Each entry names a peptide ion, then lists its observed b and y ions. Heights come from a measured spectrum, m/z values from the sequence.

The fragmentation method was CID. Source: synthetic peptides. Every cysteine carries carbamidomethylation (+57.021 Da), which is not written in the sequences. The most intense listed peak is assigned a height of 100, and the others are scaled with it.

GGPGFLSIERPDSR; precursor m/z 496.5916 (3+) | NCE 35
262.151	27	y2
269.124	9	b4
416.193	45	b5
436.733	18	y7++
474.231	27	y4
480.249	45	y8++
507.772	9	b10++
529.277	27	b6
536.791	100	y9++
556.298	9	b11++
610.325	82	y10++
613.812	18	b12++
638.836	73	y11++
687.362	27	y12++

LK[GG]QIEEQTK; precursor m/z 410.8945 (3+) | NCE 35
147.113	3	y1
242.648	10	b3++
248.160	17	y2
253.134	6	y4++
299.190	30	b4++
317.656	9	y5++
356.229	19	b2
363.711	69	b5++
374.198	23	y6++
376.219	17	y3
428.232	14	b6++
438.227	14	y7++
484.288	41	b3
492.261	8	b7++
505.262	100	y4
542.785	7	b8++
559.296	32	y8++
597.372	30	b4
634.304	55	y5
726.414	5	b5
747.388	4	y6
875.447	2	y7

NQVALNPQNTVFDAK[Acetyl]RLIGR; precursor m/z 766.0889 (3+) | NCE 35
243.109	8	b2
342.177	12	b3
413.214	7	b4
526.298	5	b5
640.341	6	b6
716.407	1	y12++
780.436	1	y13++
828.963	63	y14++
885.984	55	y15++
942.526	50	y16++
978.045	99	y17++
979.496	19	b9
1027.579	100	y18++
1033.063	1	b18++